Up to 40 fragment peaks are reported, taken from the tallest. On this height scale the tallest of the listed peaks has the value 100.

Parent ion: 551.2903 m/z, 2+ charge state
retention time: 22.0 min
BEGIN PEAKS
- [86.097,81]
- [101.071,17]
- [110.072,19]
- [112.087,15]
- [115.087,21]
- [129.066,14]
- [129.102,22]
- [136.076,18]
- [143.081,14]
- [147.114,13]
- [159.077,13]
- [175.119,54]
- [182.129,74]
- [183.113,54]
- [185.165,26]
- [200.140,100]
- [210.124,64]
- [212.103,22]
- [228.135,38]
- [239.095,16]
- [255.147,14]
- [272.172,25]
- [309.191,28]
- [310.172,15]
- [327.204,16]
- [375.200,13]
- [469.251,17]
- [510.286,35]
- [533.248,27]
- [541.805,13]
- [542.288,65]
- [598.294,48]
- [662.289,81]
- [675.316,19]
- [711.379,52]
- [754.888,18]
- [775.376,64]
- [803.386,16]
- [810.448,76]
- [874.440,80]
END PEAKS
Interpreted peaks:
y1 +R	175.119
y2 +P	272.172
y4 +M(ox)N	533.248
y5 +E	662.289
y6 +I	775.376
y7 +V	874.440
b2 +QV	228.135
b3 +V	327.204
y2-NH3	255.147
y4-CH4SO	469.251
y5-CH4SO	598.294
y6-CH4SO	711.379
y7-CH4SO	810.448
b2-H2O	210.124
b3-H2O	309.191
b3-NH3	310.172
a1	101.071
a2	200.140
precursor-H2O++	542.288
int(NP)	212.103
imm L/I	86.097
imm R-NH3	112.087
Suggested sequence: QVVIEM(ox)NPR, confident, 99%
Mods: oxidation on M6
Molecular formula: C46H80N14O15S
Theoretical neutral mass: 1100.5648 Da
Precursor error: +1.1 ppm
Matched intensity: 70%
Organism: Frankia alni
Precursor neutral mass: 1100.566 Da

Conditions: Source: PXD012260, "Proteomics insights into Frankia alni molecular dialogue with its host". The sample material stems from Frankia alni ACN14a. The sample: strain: ACN14a. Proteins were proteolysed with trypsin. The experiment used Q Exactive as its mass spectrometer.